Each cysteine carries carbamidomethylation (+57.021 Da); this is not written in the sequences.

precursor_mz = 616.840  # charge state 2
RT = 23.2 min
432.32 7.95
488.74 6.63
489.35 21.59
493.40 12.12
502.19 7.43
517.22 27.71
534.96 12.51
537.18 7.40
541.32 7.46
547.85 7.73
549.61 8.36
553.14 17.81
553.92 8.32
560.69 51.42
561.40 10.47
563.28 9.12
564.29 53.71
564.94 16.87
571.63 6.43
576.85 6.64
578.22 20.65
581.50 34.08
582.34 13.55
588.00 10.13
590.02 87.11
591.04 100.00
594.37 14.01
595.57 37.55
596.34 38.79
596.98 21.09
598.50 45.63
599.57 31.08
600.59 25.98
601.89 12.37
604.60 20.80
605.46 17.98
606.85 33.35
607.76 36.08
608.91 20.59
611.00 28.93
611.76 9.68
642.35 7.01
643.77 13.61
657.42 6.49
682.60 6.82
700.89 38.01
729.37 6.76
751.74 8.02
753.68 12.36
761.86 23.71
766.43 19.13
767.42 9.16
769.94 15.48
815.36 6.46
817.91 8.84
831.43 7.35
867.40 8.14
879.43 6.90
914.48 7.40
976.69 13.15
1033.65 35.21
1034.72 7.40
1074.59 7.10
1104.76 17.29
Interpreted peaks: y4 (432.32); y5 +Y (595.57); y7 +GN (766.43); y8 +L (879.43); y9 +P (976.69); y10 +G (1033.65); y11 +A (1104.76); y11++ (553.14); b9 (914.48); prec-H2O++ (607.76); y7 isotope (767.42); y10 isotope (1034.72)
Sequence: KAGPLGNYLSGR, 0.99
Modifications: none
Formula: C54H89N17O16
Matched intensity: 17%
Bonds covered: 8 of 11
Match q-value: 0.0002
Observed mass: 1231.665 Da
Order not shown by the fragments: G6-N7, S10-R12

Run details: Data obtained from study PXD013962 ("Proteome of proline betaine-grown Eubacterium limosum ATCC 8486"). Taxonomy: Eubacterium limosum. Conditions of this sample: strain: ATCC 8486; material: cells; medium: defined medium with 50 mM proline betaine; treatment: growth substrate proline betaine. Digestion: trypsin. The mass spectrometer was Orbitrap Fusion. The fragment scans are low resolution (about ±0.5 m/z).